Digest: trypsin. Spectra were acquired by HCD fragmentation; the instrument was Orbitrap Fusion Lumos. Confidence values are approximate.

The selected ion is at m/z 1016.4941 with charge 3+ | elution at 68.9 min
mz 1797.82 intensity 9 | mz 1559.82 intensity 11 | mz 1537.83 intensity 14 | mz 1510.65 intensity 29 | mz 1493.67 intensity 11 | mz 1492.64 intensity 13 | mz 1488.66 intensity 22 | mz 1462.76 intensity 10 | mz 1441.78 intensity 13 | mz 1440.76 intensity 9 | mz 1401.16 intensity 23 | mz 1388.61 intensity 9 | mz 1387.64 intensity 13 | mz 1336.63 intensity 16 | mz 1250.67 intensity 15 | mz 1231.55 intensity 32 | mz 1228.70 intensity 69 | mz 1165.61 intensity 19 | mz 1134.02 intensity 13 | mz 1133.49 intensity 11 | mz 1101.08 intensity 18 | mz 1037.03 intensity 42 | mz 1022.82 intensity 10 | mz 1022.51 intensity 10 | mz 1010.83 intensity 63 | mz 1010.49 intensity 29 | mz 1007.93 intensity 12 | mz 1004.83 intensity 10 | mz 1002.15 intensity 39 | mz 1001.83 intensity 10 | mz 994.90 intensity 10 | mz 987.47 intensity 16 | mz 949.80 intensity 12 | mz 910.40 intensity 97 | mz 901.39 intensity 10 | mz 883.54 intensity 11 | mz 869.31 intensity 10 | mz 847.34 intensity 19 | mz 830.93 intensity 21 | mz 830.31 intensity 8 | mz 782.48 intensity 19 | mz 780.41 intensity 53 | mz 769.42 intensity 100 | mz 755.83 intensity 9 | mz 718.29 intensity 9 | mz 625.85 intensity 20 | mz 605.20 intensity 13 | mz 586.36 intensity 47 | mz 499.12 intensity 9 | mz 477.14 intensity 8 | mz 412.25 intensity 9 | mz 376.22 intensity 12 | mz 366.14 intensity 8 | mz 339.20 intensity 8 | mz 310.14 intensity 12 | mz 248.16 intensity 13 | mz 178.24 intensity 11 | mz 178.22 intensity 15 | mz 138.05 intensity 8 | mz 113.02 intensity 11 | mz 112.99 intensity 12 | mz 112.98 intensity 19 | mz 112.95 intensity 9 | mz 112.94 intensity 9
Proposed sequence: SNC[+57.0215]DQLEKPSVETPPDPTFTPVPIQTK with a sodium ion in place of a proton (+21.982 Da); the site is not settled (confidence 0.90)
Assignments: 248.16 y_2, 376.22 y_3, 586.36 y_5, 782.48 y_7, 883.54 y_8, 1228.70 y_11, 1462.76 y_13, 1559.82 y_14, 780.41 y_14^2, 830.93 y_15^2, 1037.03 y_19^2, 1101.08 y_20^2, 1165.61 y_21^2, 477.14 b_4, 605.20 b_5, 718.29 b_6, 847.34 b_7, 1387.64 b_12, 1488.66 b_13, 910.40 b_16^2, 1133.49 b_20^2, 1231.55 b_22^2, 1336.63 b_24^2, 830.31 b_7-NH3, 901.39 b_16-H2O^2, 1010.49 parent-H2O^3, 1010.83 parent-NH3^3, 339.20 PIQ internal